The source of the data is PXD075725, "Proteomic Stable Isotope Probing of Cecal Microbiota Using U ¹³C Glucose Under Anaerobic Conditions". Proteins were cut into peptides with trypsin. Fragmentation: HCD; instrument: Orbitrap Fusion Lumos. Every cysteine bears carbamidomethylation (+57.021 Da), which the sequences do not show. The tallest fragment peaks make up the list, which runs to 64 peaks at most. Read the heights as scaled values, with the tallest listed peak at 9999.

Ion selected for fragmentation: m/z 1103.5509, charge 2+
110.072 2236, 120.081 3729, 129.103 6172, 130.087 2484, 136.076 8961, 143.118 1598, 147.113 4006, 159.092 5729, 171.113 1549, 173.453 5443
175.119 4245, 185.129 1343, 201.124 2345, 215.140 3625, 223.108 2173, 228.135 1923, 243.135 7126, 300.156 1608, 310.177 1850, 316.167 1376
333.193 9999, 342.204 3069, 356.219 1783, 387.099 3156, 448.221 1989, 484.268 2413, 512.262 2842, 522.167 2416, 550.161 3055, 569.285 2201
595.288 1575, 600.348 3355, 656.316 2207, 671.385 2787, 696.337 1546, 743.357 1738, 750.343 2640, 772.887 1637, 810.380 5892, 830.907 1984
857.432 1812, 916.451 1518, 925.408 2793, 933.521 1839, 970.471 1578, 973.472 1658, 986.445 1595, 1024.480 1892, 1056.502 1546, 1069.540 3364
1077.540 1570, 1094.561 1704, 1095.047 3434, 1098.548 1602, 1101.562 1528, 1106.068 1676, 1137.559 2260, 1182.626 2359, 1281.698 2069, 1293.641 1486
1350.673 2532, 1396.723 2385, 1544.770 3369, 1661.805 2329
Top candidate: FLGGHGSSLGGVIVDGGTFDWK
Match probability: 90%
Other candidates: FIGGHGSSLGGVIVDGGTFDWK (10%)
The I/L forms fit the peaks equally well.
Modified residues: none | Monoisotopic mass: 2205.0855 Da | Mass error: +0.8 ppm | Intensity explained: 52% | Bond coverage: 17 of 21 | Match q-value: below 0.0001 | Precursor neutral mass: 2205.087 Da
Annotation for the first candidate: 110.072 [imm. H]; 120.081 [imm. F]; 129.103 [y1-H2O+]; 130.087 [y1-NH3+]; 143.118 [internal-LG-CO]; 147.113 [y1+]; 159.092 [imm. W]; 171.113 [internal-LG]; 201.124 [internal-SL]; 228.135 [internal-LGG]; 316.167 [y2-NH3+]; 333.193 [y2+]; 448.221 [y3+]; 484.268 [a5+]; 512.262 [b5+]; 569.285 [b6+]; 595.288 [y4+]; 656.316 [b7+]; 696.337 [y5+]; 810.380 [y7+]; 916.451 [y18++]; 925.408 [y8+]; 970.471 [b11+]; 973.472 [y20++]; 1024.480 [y9+]; 1069.540 [b12+]; 1095.047 [precursor-NH3++]; 1137.559 [y10+]; 1182.626 [b13+]; 1281.698 [b14+]; 1293.641 [y12+]; 1350.673 [y13+]; 1396.723 [b15+]